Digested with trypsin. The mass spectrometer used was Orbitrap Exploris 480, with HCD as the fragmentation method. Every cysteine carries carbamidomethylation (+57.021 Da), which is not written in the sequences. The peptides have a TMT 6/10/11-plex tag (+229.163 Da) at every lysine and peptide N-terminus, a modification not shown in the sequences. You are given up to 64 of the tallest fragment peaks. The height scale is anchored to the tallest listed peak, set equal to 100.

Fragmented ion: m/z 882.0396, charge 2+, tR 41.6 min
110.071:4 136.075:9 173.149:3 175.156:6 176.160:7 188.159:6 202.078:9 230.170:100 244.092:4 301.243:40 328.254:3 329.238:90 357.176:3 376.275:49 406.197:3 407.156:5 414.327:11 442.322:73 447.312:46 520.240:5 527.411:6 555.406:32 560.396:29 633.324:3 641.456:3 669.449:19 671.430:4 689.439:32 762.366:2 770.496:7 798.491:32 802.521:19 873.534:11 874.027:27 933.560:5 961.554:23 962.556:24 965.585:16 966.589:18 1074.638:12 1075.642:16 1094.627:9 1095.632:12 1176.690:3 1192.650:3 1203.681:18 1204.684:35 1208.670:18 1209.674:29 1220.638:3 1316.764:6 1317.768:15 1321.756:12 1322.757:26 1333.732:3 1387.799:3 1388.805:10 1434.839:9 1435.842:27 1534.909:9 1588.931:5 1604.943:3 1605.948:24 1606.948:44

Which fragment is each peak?
136.075 = immonium Y | 230.170 = tag ion | 244.092 = internal NE | 301.243 = a1 | 329.238 = b1 | 357.176 = internal INE | 376.275 = y1 | 406.197 = internal EYI | 407.156 = internal NEY | 414.327 = a2 | 442.322 = b2 | 447.312 = y2 | 520.240 = internal INEY | 527.411 = a3 | 555.406 = b3 | 560.396 = y3 | 641.456 = a4 | 669.449 = b4 | 671.430 = y4-H2O | 689.439 = y4 | 770.496 = a5 | 798.491 = b5 | 802.521 = y5 | 873.534 = p-NH3^2 | 933.560 = a6 | 961.554 = b6 | 962.556 = b6+i | 965.585 = y6 | 966.589 = y6+i | 1074.638 = b7 | 1094.627 = y7 | 1095.632 = y7+i | 1203.681 = b8 | 1208.670 = y8 | 1316.764 = b9 | 1321.756 = y9 | 1387.799 = b10 | 1434.839 = y10

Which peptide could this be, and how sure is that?
VIINEYIEIAK, probability 99%

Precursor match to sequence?
Calculation gives m/z 882.0396, hence an error of 0.0 ppm.

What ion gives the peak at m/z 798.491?
What appears at m/z 798.491 is b5, namely the first 5 residues (VIINE), charge 1+.

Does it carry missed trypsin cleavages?
No missed sites.

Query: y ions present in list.
y1, y2, y3, y4, y5, y6, y7, y8, y9 and y10.